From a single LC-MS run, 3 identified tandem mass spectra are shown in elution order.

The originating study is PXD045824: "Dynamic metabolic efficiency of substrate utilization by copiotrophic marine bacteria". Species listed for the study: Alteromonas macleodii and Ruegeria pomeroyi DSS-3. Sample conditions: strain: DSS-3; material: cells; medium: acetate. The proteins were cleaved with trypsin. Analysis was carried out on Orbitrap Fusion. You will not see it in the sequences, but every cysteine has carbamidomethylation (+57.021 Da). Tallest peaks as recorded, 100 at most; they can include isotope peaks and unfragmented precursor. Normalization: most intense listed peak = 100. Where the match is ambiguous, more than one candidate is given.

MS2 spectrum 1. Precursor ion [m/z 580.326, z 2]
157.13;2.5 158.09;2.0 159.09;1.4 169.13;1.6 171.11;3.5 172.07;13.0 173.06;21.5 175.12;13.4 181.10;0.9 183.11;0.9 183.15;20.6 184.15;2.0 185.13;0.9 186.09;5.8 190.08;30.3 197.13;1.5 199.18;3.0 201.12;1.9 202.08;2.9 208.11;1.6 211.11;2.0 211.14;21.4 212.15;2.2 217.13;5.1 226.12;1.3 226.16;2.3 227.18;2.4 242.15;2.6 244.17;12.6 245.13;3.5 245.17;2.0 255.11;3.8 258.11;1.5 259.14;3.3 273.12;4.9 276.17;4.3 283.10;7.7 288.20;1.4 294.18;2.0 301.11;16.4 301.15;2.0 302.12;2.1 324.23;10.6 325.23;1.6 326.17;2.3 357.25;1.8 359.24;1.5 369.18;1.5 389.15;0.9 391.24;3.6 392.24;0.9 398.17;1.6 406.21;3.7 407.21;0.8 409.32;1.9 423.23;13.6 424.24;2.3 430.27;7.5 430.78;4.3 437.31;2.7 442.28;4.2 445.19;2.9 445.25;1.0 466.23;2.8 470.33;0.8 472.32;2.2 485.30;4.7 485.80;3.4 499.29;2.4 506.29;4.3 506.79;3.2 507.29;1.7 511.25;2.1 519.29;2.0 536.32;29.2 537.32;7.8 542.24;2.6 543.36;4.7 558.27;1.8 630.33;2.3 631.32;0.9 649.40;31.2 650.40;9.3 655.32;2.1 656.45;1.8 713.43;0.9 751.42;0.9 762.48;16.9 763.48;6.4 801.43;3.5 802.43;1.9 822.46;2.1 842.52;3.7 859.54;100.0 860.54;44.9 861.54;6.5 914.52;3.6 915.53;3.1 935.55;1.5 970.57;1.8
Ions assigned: 175.12 -> y1 | 276.17 -> y2 | 423.23 -> y3 | 536.32 -> y4 | 649.40 -> y5 | 762.48 -> y6 | 859.54 -> y7 | 430.27 -> y7++ | 173.06 -> b2 | 301.11 -> b3 | 398.17 -> b4 | 511.25 -> b5 | 158.09 -> y1-NH3 | 259.14 -> y2-NH3 | 406.21 -> y3-NH3 | 519.29 -> y4-NH3 | 842.52 -> y7-NH3 | 970.57 -> y8-NH3 | 485.30 -> y8-H2O++ | 283.10 -> b3-H2O | 273.12 -> a3 | 183.15 -> internal PL-CO | 186.09 -> internal GQ | 199.18 -> internal LI-CO | 211.14 -> internal PL | 226.12 -> internal QP | 227.18 -> internal LI | 324.23 -> internal PLI | 437.31 -> internal PLII | 184.15 -> internal PL-CO M+1 | 212.15 -> internal PL M+1 | 302.12 -> b3 M+1 | 325.23 -> internal PLI M+1 | 407.21 -> y3-NH3 M+1 | 424.24 -> y3 M+1 | 430.78 -> y7++ M+1 | 485.80 -> y8-H2O++ M+1 | 537.32 -> y4 M+1 | 650.40 -> y5 M+1 | 763.48 -> y6 M+1 | 860.54 -> y7 M+1 | 861.54 -> y7 M+2
Candidate: N(deam)GQPLIIFTR [98%]
Bonds covered: 8 of 9
Precursor neutral mass: 1158.637 Da

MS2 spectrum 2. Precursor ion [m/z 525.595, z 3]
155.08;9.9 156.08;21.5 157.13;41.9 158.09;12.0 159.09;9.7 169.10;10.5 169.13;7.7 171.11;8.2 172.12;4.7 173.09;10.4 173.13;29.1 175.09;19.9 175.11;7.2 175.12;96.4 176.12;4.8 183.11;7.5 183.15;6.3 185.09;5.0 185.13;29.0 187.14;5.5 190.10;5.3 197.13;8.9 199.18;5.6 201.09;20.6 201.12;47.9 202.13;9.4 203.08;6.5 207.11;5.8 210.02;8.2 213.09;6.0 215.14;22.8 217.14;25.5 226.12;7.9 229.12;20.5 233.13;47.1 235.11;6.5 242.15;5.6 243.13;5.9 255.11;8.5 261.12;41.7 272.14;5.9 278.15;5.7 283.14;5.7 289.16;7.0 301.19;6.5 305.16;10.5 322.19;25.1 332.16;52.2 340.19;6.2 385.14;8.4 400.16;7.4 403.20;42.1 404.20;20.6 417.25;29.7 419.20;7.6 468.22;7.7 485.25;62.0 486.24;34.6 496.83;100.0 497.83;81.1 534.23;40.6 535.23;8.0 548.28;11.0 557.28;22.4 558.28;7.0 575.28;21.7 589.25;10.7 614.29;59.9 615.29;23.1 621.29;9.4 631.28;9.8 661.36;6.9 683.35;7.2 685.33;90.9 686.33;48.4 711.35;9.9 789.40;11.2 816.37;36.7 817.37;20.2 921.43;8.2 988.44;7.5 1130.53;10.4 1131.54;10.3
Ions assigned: 175.12 -> y1 | 322.19 -> y2 | 485.25 -> y3 | 614.29 -> y4 | 685.33 -> y5 | 816.37 -> y6 | 1130.53 -> y10 | 185.13 -> b2 | 158.09 -> y1-NH3 | 305.16 -> y2-NH3 | 468.22 -> y3-NH3 | 157.13 -> a2 | 332.16 -> internal APY | 403.20 -> internal APYA | 176.12 -> y1 M+1 | 404.20 -> internal APYA M+1 | 615.29 -> y4 M+1 | 686.33 -> y5 M+1 | 817.37 -> y6 M+1 | 1131.54 -> y10 M+1
Candidate: LAPYAATAMAEYFR [99%]
Bonds covered: 8 of 13
Precursor neutral mass: 1573.763 Da

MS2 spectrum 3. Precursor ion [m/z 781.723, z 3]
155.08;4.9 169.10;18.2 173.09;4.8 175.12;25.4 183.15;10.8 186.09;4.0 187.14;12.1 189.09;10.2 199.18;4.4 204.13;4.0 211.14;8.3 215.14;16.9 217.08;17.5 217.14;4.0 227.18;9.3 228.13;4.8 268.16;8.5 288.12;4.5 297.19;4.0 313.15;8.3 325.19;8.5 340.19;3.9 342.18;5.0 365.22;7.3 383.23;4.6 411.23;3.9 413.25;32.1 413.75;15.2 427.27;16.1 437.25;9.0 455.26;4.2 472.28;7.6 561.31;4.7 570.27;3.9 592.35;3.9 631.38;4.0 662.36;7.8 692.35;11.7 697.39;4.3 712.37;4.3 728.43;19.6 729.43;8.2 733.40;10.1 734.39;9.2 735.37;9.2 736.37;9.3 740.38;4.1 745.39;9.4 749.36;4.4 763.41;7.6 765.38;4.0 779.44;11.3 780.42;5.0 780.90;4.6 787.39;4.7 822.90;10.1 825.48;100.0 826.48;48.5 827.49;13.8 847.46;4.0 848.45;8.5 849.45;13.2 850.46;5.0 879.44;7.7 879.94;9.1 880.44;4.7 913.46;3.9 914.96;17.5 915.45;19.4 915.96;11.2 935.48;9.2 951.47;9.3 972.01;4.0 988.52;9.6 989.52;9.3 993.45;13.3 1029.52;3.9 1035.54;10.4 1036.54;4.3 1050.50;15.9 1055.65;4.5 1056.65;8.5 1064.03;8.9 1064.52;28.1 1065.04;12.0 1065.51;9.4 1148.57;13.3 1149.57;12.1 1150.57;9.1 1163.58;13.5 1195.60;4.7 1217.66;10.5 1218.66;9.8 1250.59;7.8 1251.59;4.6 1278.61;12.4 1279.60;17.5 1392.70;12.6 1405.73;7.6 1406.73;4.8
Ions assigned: 175.12 -> y1 | 561.31 -> y5 | 662.36 -> y6 | 733.40 -> y7 | 988.52 -> y10 | 749.36 -> y14++ | 822.90 -> y15++ | 879.44 -> y16++ | 914.96 -> y17++ | 1064.03 -> y20++ | 217.08 -> b2 | 288.12 -> b3 | 1195.60 -> b11 | 189.09 -> a2 | 879.94 -> y16++ M+1 | 880.44 -> y16++ M+2 | 989.52 -> y10 M+1
Candidate: SEANLALFVLDCPSAATAAPFR and a sodium ion in place of a proton (+21.982 Da), position not fixed by the fragments [90%]
Precursor neutral mass: 2342.147 Da